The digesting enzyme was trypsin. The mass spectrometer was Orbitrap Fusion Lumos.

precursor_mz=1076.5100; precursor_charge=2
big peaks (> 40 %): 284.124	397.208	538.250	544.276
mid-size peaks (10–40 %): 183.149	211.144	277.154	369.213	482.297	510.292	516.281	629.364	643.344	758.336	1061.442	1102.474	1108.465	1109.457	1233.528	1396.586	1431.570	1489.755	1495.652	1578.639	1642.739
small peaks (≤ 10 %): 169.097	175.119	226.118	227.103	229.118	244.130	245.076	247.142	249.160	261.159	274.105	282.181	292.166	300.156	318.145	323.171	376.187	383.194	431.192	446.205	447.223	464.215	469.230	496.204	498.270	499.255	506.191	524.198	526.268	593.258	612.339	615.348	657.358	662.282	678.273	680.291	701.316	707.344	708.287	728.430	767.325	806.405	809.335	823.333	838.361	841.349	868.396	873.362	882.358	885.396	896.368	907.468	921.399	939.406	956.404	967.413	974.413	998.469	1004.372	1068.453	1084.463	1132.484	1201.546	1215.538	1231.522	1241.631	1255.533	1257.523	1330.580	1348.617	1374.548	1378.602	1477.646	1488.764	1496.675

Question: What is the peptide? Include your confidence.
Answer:
1. LPADLFVYTASTN[Deamidated]GYKDEF [99%]

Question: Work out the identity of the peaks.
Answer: 183.149 = a2, 211.144 = b2, 274.105 = internal TN[Deamidated]G, 282.181 = b3, 284.124 = internal PAD, 300.156 = internal ADL, 369.213 = a4, 376.187 = internal DLF, 397.208 = b4, 447.223 = internal ADLF, 464.215 = internal N[Deamidated]GYK, 482.297 = a5, 510.292 = b5, 538.250 = y4, 544.276 = internal PADLF, 629.364 = a6, 643.344 = internal PADLFV, 657.358 = b6, 701.316 = y5, 758.336 = y6, 873.362 = y7, 956.404 = y8-H2O, 974.413 = y8, 1061.442 = y9, 1132.484 = y10, 1233.528 = y11, 1396.586 = y12, 1477.646 = y13-H2O, 1495.652 = y13, 1642.739 = y14